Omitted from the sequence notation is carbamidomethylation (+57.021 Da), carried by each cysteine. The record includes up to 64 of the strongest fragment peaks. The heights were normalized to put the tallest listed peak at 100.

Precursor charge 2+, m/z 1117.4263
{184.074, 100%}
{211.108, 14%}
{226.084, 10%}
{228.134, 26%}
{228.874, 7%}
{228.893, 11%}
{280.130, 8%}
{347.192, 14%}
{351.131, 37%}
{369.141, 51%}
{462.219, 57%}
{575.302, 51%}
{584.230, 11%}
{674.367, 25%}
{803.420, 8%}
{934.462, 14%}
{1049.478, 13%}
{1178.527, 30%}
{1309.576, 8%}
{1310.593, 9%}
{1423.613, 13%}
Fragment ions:
- 347.192: y3
- 462.219: y4
- 575.302: y5
- 674.367: y6
- 803.420: y7
- 934.462: y8
- 1049.478: y9
- 1178.527: y10
- 1309.576: y11
- 1423.613: y12
- 228.134: b2
- 211.108: b2-NH3
- 584.230: b6-H3PO4
Peptide call: VQS[Phospho]DGDENMEDMEVIDAEK
ID confidence: 0.99
Calculated monoisotopic mass: 2232.8440 Da | Mass error: -2.7 ppm | Cleavages seen: 11 of 18 | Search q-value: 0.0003 | Source protein: C-terminal-binding protein 1 (ctbp-1, Q20595) | Measured neutral mass: 2232.838 Da

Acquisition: Sample from Caenorhabditis elegans. Recorded for this sample: material: whole animals, neuronal proteins labelled by TurboID; genotype: pan-neuronal pkc-1(A160E) gain of function; pan-neuronal TurboID; time: young adult; extract: streptavidin-enriched proteins, phosphopeptides. Proteins were cut into peptides with trypsin. Acquisition details: instrument Q Exactive HF, fragmentation HCD.